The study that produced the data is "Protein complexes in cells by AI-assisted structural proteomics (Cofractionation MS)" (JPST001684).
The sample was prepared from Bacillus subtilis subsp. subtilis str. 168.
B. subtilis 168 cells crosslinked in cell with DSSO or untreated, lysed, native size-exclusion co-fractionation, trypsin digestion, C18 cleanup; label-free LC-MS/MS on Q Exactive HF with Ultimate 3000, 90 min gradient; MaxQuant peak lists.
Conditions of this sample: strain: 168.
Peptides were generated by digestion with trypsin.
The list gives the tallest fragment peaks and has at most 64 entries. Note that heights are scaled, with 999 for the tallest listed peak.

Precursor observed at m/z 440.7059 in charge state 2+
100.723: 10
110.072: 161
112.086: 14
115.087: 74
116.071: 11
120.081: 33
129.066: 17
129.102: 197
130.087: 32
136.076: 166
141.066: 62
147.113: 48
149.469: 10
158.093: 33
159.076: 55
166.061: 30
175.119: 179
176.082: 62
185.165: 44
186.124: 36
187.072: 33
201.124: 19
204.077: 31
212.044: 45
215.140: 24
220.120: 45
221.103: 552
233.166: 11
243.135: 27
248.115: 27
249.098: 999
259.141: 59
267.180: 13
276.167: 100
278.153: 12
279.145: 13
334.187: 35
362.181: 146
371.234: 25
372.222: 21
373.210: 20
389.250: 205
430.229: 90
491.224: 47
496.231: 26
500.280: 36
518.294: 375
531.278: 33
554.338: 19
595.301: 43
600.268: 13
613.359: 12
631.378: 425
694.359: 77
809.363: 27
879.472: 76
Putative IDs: no reliable match
Measured neutral mass: 879.397 Da